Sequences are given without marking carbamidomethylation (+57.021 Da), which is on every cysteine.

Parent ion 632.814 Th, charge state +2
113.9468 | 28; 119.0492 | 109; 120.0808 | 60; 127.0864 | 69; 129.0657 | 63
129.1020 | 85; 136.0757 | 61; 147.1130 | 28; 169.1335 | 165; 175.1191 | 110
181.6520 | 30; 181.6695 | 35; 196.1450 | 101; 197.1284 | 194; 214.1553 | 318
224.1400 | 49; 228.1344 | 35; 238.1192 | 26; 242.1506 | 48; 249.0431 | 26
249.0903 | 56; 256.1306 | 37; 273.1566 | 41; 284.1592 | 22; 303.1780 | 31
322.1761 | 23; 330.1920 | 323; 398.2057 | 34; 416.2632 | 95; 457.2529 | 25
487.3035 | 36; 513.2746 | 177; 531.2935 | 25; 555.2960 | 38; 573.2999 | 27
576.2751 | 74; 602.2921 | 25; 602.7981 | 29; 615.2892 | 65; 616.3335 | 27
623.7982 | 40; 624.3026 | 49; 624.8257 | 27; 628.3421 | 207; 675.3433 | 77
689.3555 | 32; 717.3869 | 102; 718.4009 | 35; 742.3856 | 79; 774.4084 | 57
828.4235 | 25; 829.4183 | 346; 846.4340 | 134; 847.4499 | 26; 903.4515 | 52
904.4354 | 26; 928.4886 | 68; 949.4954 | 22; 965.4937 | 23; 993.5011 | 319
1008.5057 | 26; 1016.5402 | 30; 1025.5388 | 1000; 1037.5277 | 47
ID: M(ox)TLEVVSDAAGR, probable, 90%
Modifications: oxidation on M1
Monoisotopic mass: 1263.6129 Da
Explained intensity: 10%
Source protein: Manganese-exporting P-type ATPase (ctpC, P9WPT5)
Species: Mycobacterium tuberculosis
Order not shown by the fragments: M1-T2, S7-A9, A10-G11
Peak annotations:
| m/z | ion |
|---|---|
| 175.1191 | y1 |
| 249.0903 | b2 |
| 303.1780 | y3 |
| 576.2751 | y6 |
| 624.3026 | p-17(2+) |
| 675.3433 | y7 |
| 689.3555 | b6 |
| 774.4084 | y8 |
| 903.4515 | y9 |
| 1016.5402 | y10 |

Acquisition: Source species: Mycobacterium tuberculosis H37Rv. For digestion, trypsin was used. Note that the instrument was Orbitrap Eclipse.